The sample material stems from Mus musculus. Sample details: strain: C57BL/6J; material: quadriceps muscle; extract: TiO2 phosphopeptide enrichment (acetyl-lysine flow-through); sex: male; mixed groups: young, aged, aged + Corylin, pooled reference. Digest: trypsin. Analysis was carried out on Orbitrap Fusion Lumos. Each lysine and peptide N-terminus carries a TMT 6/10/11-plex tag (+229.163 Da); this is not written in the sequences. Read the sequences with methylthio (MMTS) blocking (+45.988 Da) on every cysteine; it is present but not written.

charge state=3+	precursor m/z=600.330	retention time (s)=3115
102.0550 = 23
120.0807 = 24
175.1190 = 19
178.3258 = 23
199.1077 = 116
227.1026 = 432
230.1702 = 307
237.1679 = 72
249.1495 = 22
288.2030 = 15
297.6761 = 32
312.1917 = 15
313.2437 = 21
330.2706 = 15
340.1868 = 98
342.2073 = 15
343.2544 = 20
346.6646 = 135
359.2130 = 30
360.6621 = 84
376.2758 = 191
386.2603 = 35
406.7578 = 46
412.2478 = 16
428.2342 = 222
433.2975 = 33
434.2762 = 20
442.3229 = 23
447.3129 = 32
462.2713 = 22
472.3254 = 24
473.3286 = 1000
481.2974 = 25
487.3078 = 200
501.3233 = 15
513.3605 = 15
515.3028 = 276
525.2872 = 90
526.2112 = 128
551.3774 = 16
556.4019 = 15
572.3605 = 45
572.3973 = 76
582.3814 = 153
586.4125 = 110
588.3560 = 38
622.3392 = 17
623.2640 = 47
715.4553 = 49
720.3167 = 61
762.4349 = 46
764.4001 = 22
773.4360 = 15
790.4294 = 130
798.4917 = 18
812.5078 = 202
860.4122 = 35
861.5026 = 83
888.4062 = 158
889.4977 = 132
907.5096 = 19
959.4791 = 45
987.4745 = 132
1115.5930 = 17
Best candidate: ES[+79.9663]PPPAVPEIPK
Confidence: near certain, 99%
Runners-up: -
Mods: phosphorylation on S2 | Elemental formula: C74[13C]8H134N15[15N]2O25P | Matched intensity: 70% | Bond coverage: 10 of 11 | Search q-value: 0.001 | Termini: one end was not made by the enzyme | Residues whose order the peaks leave open: P5-A6
Annotated peaks:
- y1, 376.2758
- y2, 473.3286
- y2++, 237.1679
- y3, 586.4125
- y4, 715.4553
- y5, 812.5078
- y5++, 406.7578
- b1, 359.2130
- b2, 526.2112
- b3, 623.2640
- b4, 720.3167
- b6, 888.4062
- b7, 987.4745
- b2-H3PO4, 428.2342
- b3-H3PO4, 525.2872
- b4-H3PO4, 622.3392
- b6-H3PO4, 790.4294
- b7-H3PO4, 889.4977
- b9-H3PO4, 1115.5930
- a6, 860.4122
- a7, 959.4791
- internal-PE-CO, 199.1077
- internal-PE, 227.1026
- internal-PEI, 340.1868
- internal-PPPAV, 462.2713
- imm. E, 102.0550
- cleaved tag, 230.1702